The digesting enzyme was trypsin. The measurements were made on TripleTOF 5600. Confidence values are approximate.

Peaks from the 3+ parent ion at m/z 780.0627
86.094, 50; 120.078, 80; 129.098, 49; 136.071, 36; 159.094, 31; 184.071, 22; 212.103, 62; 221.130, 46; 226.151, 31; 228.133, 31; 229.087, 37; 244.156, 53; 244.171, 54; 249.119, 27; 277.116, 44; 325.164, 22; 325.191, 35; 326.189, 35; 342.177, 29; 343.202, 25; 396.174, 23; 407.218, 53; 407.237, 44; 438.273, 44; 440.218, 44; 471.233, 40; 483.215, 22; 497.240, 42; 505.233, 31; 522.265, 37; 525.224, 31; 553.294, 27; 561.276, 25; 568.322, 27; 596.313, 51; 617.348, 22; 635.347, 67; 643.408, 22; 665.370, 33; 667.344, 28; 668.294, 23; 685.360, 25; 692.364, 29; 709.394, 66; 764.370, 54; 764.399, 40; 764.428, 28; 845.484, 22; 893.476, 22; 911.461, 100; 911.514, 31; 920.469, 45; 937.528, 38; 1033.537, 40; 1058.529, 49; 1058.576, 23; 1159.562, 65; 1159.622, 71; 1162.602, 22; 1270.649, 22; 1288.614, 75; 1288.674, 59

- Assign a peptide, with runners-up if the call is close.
  GVDPNLINNLETFFELDYPK
Match confidence: 0.99

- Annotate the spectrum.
  * 86.094 = L/I immonium
* 120.078 = F immonium
* 244.171 = y2
* 325.191 = internal PNL
* 407.237 = y3
* 438.273 = internal PNLI
* 440.218 = internal DPNL
* 483.215 = b5
* 505.233 = y4-NH3
* 522.265 = y4
* 596.313 = b6
* 635.347 = y5
* 692.364 = b7-NH3
* 709.394 = b7
* 764.370 = y6
* 911.461 = y7
* 920.469 = b9-NH3
* 1033.537 = b10-NH3
* 1058.529 = y8
* 1159.562 = y9
* 1162.602 = b11-NH3
* 1288.614 = y10

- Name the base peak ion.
  The ion at m/z 911.461 is y7, corresponding to the last 7 residues (FELDYPK), charge 1+.

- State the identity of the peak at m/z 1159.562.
  That peak, m/z 1159.562, is y9: the last 9 residues (TFFELDYPK), charge 1+.